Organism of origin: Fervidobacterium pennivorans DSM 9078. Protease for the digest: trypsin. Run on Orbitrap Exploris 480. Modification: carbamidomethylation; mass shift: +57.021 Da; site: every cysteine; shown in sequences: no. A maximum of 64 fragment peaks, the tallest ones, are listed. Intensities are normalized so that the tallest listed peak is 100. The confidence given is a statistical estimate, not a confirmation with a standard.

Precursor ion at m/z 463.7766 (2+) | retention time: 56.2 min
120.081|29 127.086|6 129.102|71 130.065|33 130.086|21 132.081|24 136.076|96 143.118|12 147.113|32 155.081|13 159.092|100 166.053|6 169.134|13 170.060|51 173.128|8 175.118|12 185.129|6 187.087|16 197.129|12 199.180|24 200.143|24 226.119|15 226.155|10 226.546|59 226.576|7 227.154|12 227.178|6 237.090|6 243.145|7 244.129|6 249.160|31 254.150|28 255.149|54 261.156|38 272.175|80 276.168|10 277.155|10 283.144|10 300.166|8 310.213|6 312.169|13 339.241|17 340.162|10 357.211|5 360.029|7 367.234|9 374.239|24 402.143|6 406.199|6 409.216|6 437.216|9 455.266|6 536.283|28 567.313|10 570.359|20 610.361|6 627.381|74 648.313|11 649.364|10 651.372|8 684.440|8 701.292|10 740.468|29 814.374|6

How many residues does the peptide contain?
Peptide length = 8 residues.

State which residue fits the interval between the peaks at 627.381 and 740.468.
Delta = 113.087; match: leucine or isoleucine (L/I) (residue mass 113.084).

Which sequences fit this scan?
  WLGPVINK (prob. 0.99)

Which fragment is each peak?
147.113 -> y(1); 261.156 -> y(2); 374.239 -> y(3); 570.359 -> y(5); 627.381 -> y(6); 740.468 -> y(7); 300.166 -> b(2); 129.102 -> y(1)-H2O; 130.086 -> y(1)-NH3; 243.145 -> y(2)-H2O; 244.129 -> y(2)-NH3; 357.211 -> y(3)-NH3; 610.361 -> y(6)-NH3; 272.175 -> a(2); 455.266 -> p-NH3^2; 254.150 -> internal GPV; 310.213 -> internal PVI; 367.234 -> internal LGPV; 159.092 -> W immonium

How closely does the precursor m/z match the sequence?
Theoretical m/z = 463.7765, thus error = +0.1 ppm.

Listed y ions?
y1, y2, y3, y5, y6 and y7.

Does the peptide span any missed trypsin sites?
Missed sites: 0.

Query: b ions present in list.
b2.